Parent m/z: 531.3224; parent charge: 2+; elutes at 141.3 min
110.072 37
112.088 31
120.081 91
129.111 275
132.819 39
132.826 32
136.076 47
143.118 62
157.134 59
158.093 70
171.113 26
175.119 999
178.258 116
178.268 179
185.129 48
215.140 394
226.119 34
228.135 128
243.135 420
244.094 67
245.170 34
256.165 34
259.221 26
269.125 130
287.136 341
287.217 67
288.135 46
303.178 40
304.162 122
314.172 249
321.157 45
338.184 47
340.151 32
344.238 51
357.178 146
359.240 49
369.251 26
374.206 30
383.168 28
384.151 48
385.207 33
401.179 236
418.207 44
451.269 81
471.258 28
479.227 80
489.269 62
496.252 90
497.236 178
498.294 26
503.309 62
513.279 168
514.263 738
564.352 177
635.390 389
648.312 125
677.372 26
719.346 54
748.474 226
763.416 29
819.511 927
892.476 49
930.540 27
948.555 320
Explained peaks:
  175.119 y1 +R
  338.184 y2 +Y
  451.269 y3 +L
  564.352 y4 +L
  635.390 y5 +A
  748.474 y6 +L
  819.511 y7 +A
  948.555 y8 +E
  243.135 b2 +IE
  314.172 b3 +A
  498.294 b5 +LA
  158.093 y1-NH3
  321.157 y2-NH3
  930.540 y8-H2O
  215.140 a2
  157.134 int(AL-CO)
  185.129 int(AL)
  256.165 int(ALA)
  369.251 int(ALAL)
  385.207 int(EALA)
  112.088 imm(R-NH3)
  136.076 imm(Y)
Plausible peptides:
1) IEALALLYR (confidence 99%)
Chemical formula: C50H84N12O13
Share of listed intensity explained: 52%
Bond coverage: 8 of 8
Source protein: histidine kinase (RHE_CH00432, Q2KD32)
Position in protein: 199-207
Order taken from the database: none

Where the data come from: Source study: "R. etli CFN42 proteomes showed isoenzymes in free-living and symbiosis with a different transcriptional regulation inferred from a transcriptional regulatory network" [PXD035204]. Sample species: Rhizobium etli CFN 42. Recorded for this sample: strain: CFN42; material: free-living cells; setting: free-living culture; time: 6 h growth; medium: minimal medium with ammonium chloride and succinate. Cleavage enzyme: trypsin. Fragmentation was carried out by HCD, with LTQ as the instrument.